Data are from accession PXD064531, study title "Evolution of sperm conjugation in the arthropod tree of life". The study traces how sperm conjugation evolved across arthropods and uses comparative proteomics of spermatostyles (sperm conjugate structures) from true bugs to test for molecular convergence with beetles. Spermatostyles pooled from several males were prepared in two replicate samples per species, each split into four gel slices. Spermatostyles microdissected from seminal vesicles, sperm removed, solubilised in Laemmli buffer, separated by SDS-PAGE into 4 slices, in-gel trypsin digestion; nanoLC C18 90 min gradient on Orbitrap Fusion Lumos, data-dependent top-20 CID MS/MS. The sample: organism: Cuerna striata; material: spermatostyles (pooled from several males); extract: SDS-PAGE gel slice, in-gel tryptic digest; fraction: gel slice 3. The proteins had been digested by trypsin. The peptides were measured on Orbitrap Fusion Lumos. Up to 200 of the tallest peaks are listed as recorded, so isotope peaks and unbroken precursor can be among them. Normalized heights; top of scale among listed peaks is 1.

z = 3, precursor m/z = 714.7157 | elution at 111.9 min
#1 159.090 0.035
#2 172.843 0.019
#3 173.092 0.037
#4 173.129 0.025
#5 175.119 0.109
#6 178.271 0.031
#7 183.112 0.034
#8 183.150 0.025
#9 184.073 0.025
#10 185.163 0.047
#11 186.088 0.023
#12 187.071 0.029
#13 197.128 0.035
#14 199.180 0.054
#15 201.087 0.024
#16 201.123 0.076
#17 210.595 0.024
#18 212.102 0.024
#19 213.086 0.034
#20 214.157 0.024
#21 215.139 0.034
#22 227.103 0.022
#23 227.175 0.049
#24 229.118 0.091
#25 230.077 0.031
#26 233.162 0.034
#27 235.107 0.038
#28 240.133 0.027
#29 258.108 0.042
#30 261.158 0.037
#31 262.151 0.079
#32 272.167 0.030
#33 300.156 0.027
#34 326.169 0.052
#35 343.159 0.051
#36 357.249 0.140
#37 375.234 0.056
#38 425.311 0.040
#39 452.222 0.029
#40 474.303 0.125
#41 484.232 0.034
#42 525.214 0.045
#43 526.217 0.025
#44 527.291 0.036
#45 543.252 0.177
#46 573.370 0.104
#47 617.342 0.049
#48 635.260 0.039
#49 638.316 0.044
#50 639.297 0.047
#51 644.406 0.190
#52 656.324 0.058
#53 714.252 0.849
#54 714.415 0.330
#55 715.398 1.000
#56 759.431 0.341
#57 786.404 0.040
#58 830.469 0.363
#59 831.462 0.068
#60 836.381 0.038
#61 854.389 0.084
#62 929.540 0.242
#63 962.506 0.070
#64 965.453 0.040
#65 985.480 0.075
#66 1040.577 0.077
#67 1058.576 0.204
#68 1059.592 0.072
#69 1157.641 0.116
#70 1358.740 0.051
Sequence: EALDNLESIVEVADAVVLSR
How sure: 0.99
Lower-ranked matches: none
Theoretical neutral mass: 2141.1216 Da
Precursor mass error: +1.7 ppm
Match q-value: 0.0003
Precursor neutral mass: 2141.125 Da
Assignments:
a2	173.092
internal-SI-CO	173.129
y1	175.119
internal-SI-H2O	183.112
internal-AD	187.071
b2	201.087
internal-SI	201.123
internal-LD	229.118
internal-DN	230.077
internal-ADA	258.108
y2	262.151
internal-ALD	300.156
internal-LDN	343.159
y3	375.234
y4	474.303
y5	573.370
b6-H2O	638.316
b6-NH3	639.297
y6	644.406
b6	656.324
y7	759.431
y8	830.469
b8-H2O	854.389
y9	929.540
b9	985.480
y10-H2O	1040.577
y10	1058.576
y11	1157.641